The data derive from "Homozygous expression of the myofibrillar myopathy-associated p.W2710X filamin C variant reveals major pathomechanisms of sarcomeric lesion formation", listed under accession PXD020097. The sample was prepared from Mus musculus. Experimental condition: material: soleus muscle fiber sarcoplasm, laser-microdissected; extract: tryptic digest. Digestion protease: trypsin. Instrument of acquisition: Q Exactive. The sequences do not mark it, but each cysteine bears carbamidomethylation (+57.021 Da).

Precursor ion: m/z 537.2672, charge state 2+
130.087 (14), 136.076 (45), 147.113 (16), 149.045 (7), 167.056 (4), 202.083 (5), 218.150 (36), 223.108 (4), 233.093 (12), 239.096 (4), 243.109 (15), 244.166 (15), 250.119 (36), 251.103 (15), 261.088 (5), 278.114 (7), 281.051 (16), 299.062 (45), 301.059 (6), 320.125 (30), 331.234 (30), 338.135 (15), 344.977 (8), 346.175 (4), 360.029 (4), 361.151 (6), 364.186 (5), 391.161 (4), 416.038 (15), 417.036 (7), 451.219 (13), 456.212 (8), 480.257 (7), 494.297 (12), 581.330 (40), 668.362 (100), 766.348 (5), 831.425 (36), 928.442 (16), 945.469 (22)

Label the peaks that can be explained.
130.087 is y1-NH3; 136.076 is Imm-Y; 147.113 is y1; 218.150 is y2; 223.108 is YS-CO internal; 233.093 is YS-H2O internal; 243.109 is b3; 250.119 is NY-CO internal; 251.103 is YS internal; 278.114 is NY internal; 320.125 is YSS-H2O internal; 331.234 is y3; 338.135 is YSS internal; 346.175 is SYL-H2O internal; 364.186 is SYL internal; 451.219 is SSYL internal; 494.297 is y4; 581.330 is y5; 668.362 is y6; 831.425 is y7; 928.442 is y8-NH3; 945.469 is y8

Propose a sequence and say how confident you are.
* GANYSSYLAK (99%)

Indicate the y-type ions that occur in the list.
y1, y2, y3, y4, y5, y6, y7 and y8.

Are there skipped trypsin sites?
None present.

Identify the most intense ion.
That peak, m/z 668.362, is y6: the last 6 residues (SSYLAK), charge 1+.